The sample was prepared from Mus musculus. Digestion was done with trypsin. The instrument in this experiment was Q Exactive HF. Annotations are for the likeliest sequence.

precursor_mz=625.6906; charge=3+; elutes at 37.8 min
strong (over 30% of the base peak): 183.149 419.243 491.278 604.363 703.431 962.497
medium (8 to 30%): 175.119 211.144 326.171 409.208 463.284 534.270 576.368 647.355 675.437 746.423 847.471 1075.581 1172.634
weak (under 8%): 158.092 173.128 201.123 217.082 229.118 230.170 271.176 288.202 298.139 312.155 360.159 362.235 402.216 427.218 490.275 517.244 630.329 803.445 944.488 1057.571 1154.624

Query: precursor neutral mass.
From (m/z − 1.00728) × 3 we get 1874.050 Da.

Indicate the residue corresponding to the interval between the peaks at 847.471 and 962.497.
The match is aspartate (D): gap 115.026, residue mass 115.027.

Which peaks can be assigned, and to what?
y1+ +R: 175.119
y2+ +L: 288.202
y3+ +M: 419.243
y4+ +D: 534.270
y5+ +L: 647.355
y6+ +V: 746.423
y7+ +T: 847.471
y8+ +D: 962.497
y9+ +L: 1075.581
y10+ +P: 1172.634
b1+ +[+304.2071]-G: 362.235
b2+ +E: 491.278
b3+ +L: 604.363
b4+ +V: 703.431
y1-NH3+: 158.092
y2-NH3+: 271.176
y3-NH3+: 402.216
y4-NH3+: 517.244
y5-NH3+: 630.329
y8-H2O+: 944.488
y9-H2O+: 1057.571
y10-H2O+: 1154.624
a2+: 463.284
a3+: 576.368
a4+: 675.437
int(TV-CO): 173.128
int(PL-CO): 183.149
int(TV): 201.123
int(PL): 211.144
int(DT): 217.082
int(LD): 229.118
int(PLD): 326.171
int(LDM): 360.159
int(PLDT): 427.218

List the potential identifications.
[+304.2071]-GELVPLDTVLDMLR, 0.99

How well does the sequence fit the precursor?
The theoretical value, m/z 625.6909, yields a relative error of -0.4 ppm.

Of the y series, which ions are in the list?
y1, y2, y3, y4, y5, y6, y7, y8, y9 and y10.

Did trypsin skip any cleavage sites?
No site was missed.

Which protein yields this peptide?
Adenylate kinase isoenzyme 1 (Ak1, Q9R0Y5), residues 64 to 77.